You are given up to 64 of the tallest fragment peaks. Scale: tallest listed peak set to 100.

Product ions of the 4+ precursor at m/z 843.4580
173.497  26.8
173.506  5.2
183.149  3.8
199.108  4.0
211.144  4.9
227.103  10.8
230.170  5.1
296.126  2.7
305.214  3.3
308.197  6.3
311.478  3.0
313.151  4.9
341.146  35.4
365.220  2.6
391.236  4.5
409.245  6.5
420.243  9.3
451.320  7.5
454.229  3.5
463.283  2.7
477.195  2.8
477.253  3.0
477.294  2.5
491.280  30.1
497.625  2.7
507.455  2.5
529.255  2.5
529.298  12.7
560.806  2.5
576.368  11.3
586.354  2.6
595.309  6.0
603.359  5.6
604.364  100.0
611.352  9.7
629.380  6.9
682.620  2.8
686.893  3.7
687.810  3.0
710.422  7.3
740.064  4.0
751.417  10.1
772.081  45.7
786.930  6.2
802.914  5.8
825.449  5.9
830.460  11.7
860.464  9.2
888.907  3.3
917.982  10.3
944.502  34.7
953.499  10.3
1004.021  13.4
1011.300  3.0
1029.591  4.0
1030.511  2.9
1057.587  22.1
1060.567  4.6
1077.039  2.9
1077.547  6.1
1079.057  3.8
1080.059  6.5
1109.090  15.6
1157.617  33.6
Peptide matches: {"(tmtpro)-DAIPENLPPLTADFAEDK(tmtpro)DVC(cam)K(tmtpro)": "near certain, 99%"}
PTMs: a TMTpro tag on the N-terminus, a TMTpro tag on K18, carbamidomethylation on C21 and a TMTpro tag on K22
Elemental formula: C131[13C]21H243N29[15N]6O47S
Monoisotopic mass: 3369.7948 Da
Precursor mass error: +2.4 ppm
Share of listed intensity explained: 79%
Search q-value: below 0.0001
Protein: Albumin (ALB, P02769)
Protein positions: 319-340
Organism: Bos taurus
Order not fixed by the main ion series: P4-E5
Fragment assignments:
183.149 int. IP-CO
199.108 int. PE-CO
211.144 int. IP
227.103 int. PE
305.214 tag ion
308.197 int. LPP
341.146 int. PEN
409.245 int. PPLT
420.243 b1
451.320 y1
454.229 int. IPEN
463.283 a2
491.280 b2
576.368 a3
586.354 b3-H2O
595.309 int. PPLTAD
604.364 b3
611.352 y2
629.380 y5²⁺
686.893 y6²⁺
710.422 y3
751.417 y7²⁺
772.081 y15³⁺
786.930 y8²⁺
825.449 y4
830.460 b5
860.464 y9²⁺
917.982 y10²⁺
944.502 b6
953.499 y11²⁺
1004.021 y12²⁺
1029.591 a7
1057.587 b7
1060.567 y13²⁺
1109.090 y14²⁺
1157.617 y15²⁺

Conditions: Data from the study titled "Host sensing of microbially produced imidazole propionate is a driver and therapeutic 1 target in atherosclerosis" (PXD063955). Organism of origin: Mus musculus. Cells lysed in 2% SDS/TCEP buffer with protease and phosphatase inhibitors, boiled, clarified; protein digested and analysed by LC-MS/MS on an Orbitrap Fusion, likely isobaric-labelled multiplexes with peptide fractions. The digestion used trypsin. Precursors were fragmented using HCD; instrument: Orbitrap Fusion.